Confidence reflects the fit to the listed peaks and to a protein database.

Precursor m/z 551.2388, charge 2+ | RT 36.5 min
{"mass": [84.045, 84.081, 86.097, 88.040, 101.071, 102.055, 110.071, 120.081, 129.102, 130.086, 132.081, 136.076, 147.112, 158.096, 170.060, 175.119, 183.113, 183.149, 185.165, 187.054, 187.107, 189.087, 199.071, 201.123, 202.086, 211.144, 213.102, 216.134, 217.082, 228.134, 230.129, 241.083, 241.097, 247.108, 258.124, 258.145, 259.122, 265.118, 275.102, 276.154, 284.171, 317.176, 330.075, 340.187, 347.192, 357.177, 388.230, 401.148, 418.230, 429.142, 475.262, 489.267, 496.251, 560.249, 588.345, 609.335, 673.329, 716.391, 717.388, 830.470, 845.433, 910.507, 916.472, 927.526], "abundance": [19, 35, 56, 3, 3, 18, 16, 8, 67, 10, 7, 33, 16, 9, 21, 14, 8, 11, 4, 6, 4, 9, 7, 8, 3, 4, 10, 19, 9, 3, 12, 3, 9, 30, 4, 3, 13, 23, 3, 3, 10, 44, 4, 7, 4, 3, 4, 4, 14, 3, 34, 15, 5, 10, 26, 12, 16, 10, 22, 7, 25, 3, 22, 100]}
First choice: C[+39.9949]ADVIM[+15.9949]EHK
Confidence: uncertain
Competing matches: nothing close
Observed mass: 1100.463 Da
Annotation: 147.112 y1; 284.171 y2; 560.249 y4; 673.329 y5; 330.075 b3; 429.142 b4; 129.102 y1-H2O; 130.086 y1-NH3; 496.251 y4-CH4SO; 609.335 y5-CH4SO; 187.054 a2; 401.148 a4; 84.045 E-H2O immonium; 84.081 K-NH3 immonium; 86.097 L/I immonium; 88.040 D immonium; 102.055 E immonium; 110.071 H immonium

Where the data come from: Sampled organism(s): Schistosoma mansoni. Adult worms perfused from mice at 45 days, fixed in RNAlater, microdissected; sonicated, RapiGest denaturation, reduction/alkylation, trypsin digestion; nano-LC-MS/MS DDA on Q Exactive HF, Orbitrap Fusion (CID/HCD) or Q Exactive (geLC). Sample details: material: esophageal fragment; time: adult, 45 days after mouse infection. Digestion: trypsin.